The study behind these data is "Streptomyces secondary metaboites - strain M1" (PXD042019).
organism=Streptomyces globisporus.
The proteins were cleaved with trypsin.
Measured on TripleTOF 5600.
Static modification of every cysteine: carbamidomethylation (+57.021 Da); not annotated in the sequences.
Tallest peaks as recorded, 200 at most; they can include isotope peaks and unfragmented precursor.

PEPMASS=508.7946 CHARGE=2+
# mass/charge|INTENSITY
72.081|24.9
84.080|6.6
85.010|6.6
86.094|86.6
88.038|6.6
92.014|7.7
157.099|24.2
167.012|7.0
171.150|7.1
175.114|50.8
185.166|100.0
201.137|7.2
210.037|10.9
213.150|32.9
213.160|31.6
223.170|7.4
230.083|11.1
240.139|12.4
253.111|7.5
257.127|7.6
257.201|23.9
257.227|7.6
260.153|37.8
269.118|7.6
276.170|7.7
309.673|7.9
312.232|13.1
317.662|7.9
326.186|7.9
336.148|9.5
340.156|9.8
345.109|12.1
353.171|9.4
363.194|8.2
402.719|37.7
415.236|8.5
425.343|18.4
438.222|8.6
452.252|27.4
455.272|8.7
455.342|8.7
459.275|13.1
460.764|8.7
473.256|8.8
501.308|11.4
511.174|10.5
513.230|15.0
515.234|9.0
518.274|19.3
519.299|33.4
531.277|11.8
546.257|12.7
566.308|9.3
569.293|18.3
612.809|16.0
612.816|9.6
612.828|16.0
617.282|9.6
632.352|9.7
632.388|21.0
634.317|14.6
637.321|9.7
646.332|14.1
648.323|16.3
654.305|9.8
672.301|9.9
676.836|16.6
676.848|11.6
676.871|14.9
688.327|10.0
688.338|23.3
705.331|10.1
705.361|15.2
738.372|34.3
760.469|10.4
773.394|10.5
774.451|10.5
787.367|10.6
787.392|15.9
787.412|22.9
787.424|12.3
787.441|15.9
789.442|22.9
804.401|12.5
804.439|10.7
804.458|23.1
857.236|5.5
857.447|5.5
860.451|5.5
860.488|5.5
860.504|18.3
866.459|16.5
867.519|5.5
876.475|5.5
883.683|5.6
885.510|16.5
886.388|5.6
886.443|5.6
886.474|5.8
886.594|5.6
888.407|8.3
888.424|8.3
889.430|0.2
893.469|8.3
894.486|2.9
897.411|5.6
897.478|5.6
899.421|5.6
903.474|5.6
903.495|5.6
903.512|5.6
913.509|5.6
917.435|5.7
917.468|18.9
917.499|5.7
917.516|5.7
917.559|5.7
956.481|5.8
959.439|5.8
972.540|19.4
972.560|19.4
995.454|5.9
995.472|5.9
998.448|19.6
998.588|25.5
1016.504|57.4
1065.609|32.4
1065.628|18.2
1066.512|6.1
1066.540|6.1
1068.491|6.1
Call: IVVADSRTR, almost certain, 99%
Mods: none | Chemical formula: C42H77N15O14 | Calculated mass: 1015.5774 Da | Precursor mass error: -2.7 ppm | Protein: Small ribosomal subunit protein bS16 (rpsP, A0A927BL75) | Position in protein: 20-28 | Species: Streptomyces globisporus | Neutral mass: 1015.575 Da | Order taken from the database: S6-R7, T8-R9
Fragment annotation: 276.17 y2 +TR | 519.30 y4 +SR | 260.15 y4++ | 634.32 y5 +D | 317.66 y5++ | 705.36 y6 +A | 804.44 y7 +V | 402.72 y7++ | 903.50 y8 +V | 452.25 y8++ | 213.16 b2 +IV | 312.23 b3 +V | 415.24 y3-NH3 | 688.34 y6-NH3 | 787.41 y7-NH3 | 886.47 y8-NH3 | 185.17 a2 | 72.08 immonium V | 86.09 immonium L/I | 88.04 immonium D